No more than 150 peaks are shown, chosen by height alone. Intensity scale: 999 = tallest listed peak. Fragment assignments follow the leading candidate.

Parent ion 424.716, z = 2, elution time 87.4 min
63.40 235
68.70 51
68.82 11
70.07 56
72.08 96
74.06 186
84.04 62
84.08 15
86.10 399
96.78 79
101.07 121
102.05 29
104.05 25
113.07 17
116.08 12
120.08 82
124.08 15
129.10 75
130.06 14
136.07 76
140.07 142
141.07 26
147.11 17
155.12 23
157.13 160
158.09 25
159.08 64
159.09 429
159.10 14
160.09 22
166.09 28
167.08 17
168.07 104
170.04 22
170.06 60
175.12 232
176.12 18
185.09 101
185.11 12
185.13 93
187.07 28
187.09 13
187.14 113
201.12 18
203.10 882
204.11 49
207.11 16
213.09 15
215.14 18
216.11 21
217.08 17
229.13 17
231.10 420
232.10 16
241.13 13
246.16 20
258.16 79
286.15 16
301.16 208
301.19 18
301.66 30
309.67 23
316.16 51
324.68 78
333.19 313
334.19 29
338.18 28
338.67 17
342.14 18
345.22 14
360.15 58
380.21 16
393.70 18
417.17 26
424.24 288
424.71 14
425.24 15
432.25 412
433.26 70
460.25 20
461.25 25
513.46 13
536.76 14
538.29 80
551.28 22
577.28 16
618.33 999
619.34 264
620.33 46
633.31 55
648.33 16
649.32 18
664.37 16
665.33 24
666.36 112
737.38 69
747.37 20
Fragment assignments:
175.12 y1
246.16 y2
333.19 y3
432.25 y4
618.33 y5
309.67 y5(2+)
747.37 y6
231.10 b2
417.17 b3
158.09 y1-NH3
229.13 y2-NH3
316.16 y3-NH3
301.16 y5-NH3(2+)
213.09 b2-H2O
74.06 a1
203.10 a2
424.71 precursor(2+)
141.07 SA-H2O internal
159.08 SA internal
258.16 WV-CO internal
286.15 WV internal
72.08 imm. V
84.04 imm. E-H2O
102.05 imm. E
159.09 imm. W
160.09 imm. W+i
176.12 y1+i
204.11 a2+i
232.10 b2+i
301.66 y5-NH3(2+)+i
334.19 y3+i
433.26 y4+i
619.34 y5+i
620.33 y5+2i
Best match: TEWVSAR (confident, 99%)
Modifications: none
Chemical formula: C37H57N11O12
Backbone bonds with an ion: 6 of 6
Measured neutral mass: 847.417 Da
Stretches of unproven order: none

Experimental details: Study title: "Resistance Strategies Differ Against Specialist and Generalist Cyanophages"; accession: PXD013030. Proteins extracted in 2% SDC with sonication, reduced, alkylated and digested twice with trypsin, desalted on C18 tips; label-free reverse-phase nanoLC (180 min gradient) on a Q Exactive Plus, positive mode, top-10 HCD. Protein cleavage by trypsin. Dissociation method: HCD.